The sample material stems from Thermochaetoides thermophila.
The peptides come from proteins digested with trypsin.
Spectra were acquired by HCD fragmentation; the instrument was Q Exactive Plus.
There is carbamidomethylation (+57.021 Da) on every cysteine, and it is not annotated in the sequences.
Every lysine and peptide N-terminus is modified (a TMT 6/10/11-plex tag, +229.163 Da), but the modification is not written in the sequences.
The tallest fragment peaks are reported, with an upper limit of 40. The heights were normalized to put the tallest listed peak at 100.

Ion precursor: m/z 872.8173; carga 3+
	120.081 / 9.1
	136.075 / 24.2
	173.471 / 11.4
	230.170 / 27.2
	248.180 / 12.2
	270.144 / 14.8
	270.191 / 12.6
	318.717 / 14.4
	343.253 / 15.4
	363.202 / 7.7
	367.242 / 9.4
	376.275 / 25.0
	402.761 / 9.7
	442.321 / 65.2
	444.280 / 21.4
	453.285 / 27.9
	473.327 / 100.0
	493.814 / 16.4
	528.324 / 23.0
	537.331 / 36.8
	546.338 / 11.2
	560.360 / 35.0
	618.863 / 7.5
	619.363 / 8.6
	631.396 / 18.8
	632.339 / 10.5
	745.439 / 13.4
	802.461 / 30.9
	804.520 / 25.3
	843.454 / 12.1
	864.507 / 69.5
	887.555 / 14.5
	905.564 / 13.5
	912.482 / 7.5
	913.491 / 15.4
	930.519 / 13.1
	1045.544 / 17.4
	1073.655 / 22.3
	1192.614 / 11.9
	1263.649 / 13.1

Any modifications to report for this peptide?
Negative.

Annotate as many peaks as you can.
y1 +K 376.275; y2 +P 473.327; y3 +S 560.360; y4 +A 631.396; y5 +N 745.439; y6 +G 802.461; y7 +Q 930.519; y8 +D 1045.544; y9 +F 1192.614; y10 +A 1263.649; b1 +L 343.253; b2 +V 442.321; b6 804.520; b7 +T 905.564; y7-NH3 913.491; b7-H2O 887.555; b9-H2O 1073.655; int. PAT 270.144; int. PPPA 363.202; immonium F 120.081; immonium Y 136.075; cleaved tag 230.170

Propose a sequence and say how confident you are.
LVPPPATVSYVAFDQGNASPK, 0.99

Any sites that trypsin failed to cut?
No missed cleavages.

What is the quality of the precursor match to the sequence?
The theoretical m/z is 872.8194, which gives an error of -2.4 ppm.

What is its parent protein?
Putative ER to golgi transport protein (CTHT_0017030, G0S2F3, Chaetomium thermophilum), residues 199 to 219.

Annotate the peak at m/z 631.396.
The ion y4 accounts for m/z 631.396: the last 4 residues (ASPK), charge 1+.